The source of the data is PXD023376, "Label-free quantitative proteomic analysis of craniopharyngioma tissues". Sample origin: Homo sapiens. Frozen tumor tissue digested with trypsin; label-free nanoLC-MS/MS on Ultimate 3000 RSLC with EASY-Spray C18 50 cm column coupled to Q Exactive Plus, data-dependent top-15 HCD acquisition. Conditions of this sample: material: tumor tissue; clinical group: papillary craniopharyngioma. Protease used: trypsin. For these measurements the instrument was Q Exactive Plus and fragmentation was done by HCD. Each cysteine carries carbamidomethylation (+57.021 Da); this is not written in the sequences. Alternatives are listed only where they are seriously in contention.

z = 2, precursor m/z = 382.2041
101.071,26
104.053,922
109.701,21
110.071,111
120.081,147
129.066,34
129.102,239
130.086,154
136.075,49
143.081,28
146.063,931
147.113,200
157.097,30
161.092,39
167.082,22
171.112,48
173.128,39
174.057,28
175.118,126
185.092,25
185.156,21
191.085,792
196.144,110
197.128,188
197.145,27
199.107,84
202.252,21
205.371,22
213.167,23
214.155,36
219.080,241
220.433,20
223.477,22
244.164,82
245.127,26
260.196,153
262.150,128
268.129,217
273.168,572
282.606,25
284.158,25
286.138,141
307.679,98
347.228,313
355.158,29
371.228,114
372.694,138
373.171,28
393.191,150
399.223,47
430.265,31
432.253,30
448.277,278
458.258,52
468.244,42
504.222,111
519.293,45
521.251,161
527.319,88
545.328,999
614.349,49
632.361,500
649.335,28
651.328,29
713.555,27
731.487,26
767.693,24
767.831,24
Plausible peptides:
1. MSPTSLK, 0.99
Molecular formula: C32H58N8O11S
Precursor error: -1.2 ppm
Matched intensity: 65%
Bond coverage: 6 of 6
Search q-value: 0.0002
Organism: Homo sapiens
Precursor neutral mass: 762.394 Da
Fragment annotation: 104.053 = imm. M, 129.102 = y1-H2O, 130.086 = y1-NH3, 147.113 = y1, 157.097 = int. SP-CO, 167.082 = int. SP-H2O, 171.112 = int. PT-CO, 185.092 = int. SP, 191.085 = a2, 199.107 = int. PT, 219.080 = b2, 260.196 = y2, 268.129 = int. SPT-H2O, 273.168 = y5^2, 286.138 = int. SPT, 307.679 = y6-H2O^2, 347.228 = y3, 373.171 = int. SPTS, 399.223 = int. PTSL, 430.265 = y4-H2O, 448.277 = y4, 527.319 = y5-H2O, 545.328 = y5, 614.349 = y6-H2O, 632.361 = y6